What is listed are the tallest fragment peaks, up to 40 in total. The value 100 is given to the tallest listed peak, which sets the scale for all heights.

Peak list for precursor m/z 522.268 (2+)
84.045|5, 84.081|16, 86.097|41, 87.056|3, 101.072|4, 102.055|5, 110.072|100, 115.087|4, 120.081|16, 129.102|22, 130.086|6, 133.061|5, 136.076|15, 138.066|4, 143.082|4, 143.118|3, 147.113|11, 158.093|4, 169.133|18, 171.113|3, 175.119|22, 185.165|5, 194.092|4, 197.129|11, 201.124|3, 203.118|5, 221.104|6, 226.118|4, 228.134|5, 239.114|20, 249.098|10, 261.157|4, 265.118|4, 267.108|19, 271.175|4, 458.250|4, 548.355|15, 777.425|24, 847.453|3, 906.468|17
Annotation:
y1: 175.119
y4: 548.355
y7: 777.425
y8: 906.468
b2: 267.108
y1-NH3: 158.093
y2-NH3: 271.175
b2-H2O: 249.098
a2: 239.114
internal FI: 261.157
immonium E-H2O: 84.045
immonium L/I: 86.097
immonium E: 102.055
immonium H: 110.072
immonium F: 120.081
Candidate: HEGGDFILR
Confidence: confident, 98%
Alternative assignments: none in contention
Matched intensity: 64%; Bond coverage: 4 of 8; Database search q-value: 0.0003; Residues the ladder does not order: G3-D5, F6-L8

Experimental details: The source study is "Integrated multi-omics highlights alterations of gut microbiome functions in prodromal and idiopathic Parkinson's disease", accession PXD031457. Protein cleavage by trypsin. Data were collected on Q Exactive HF.